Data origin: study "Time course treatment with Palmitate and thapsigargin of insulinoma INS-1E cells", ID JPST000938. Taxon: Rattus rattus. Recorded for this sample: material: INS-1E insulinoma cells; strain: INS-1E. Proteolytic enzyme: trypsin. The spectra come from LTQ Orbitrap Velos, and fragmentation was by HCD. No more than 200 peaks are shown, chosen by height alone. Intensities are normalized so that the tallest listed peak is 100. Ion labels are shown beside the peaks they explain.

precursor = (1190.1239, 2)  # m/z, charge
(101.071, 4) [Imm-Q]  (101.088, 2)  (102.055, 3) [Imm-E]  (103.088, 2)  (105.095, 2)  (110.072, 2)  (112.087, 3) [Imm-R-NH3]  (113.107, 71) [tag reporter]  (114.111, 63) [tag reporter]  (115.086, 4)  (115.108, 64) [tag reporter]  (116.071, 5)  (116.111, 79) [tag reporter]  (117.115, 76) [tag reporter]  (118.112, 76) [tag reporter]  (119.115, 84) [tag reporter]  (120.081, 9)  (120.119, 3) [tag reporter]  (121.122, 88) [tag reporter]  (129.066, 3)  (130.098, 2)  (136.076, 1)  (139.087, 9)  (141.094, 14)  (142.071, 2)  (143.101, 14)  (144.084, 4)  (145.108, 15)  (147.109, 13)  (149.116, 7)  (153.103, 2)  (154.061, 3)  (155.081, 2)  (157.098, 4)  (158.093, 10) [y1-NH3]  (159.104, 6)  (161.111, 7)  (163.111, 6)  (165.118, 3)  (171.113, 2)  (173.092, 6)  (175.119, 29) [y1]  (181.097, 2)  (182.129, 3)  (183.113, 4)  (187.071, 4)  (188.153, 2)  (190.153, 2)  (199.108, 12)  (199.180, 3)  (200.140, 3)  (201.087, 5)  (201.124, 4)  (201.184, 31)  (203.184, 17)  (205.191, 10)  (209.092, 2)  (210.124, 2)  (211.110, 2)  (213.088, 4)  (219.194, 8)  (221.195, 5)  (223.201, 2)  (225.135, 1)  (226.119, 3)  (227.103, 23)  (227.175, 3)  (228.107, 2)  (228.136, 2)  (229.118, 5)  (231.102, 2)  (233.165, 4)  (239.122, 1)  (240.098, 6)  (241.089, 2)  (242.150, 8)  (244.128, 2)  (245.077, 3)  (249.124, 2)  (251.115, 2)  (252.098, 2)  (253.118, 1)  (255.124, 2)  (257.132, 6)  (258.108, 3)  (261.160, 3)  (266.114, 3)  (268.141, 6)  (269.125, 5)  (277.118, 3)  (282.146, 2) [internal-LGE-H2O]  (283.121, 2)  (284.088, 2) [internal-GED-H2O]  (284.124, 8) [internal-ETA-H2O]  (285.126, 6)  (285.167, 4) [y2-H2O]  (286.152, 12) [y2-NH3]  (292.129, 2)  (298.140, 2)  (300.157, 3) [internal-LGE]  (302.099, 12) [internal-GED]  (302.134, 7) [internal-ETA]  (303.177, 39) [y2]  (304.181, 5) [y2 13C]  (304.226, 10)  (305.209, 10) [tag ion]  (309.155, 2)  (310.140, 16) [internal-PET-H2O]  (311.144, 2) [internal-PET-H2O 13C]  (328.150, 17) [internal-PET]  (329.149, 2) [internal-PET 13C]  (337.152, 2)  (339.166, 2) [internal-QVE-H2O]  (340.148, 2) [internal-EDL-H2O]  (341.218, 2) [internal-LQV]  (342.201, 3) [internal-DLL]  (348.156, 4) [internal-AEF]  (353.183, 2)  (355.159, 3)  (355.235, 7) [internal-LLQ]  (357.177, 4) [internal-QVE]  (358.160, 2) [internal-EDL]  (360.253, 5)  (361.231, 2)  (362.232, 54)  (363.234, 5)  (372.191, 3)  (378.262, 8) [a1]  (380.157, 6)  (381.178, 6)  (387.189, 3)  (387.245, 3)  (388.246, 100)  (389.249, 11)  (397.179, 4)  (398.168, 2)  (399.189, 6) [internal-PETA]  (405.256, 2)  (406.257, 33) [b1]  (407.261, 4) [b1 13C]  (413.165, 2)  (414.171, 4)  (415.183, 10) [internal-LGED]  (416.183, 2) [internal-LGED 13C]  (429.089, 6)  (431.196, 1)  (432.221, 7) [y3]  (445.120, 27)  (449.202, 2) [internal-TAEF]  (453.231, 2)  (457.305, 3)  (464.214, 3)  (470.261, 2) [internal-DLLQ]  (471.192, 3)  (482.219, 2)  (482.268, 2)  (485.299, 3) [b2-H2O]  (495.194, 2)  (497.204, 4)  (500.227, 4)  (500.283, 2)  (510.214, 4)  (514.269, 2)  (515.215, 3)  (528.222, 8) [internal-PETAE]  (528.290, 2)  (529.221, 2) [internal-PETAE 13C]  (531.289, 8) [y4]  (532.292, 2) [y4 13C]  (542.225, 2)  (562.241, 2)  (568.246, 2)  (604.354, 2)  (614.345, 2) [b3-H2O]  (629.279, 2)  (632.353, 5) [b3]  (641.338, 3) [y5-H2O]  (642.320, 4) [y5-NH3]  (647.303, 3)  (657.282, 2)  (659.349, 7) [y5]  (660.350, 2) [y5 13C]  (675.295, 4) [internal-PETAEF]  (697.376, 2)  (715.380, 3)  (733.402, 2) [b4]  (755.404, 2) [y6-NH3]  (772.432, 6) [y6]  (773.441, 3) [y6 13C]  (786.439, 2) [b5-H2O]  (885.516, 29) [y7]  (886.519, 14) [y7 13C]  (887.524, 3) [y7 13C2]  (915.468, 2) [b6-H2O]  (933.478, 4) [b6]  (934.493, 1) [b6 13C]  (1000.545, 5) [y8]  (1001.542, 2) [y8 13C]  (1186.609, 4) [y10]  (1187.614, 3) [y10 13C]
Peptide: [iTRAQ8plex]-TPETAEFLGEDLLQVEQR
Match confidence: 0.99
Mods: an iTRAQ 8-plex tag on the N-terminus
Bonds covered: 13 of 17
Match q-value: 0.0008
Protein: SH3 domain-binding protein 1 (Sh3bp1, D3ZFJ3)
Location: 21-38
Precursor neutral mass: 2378.233 Da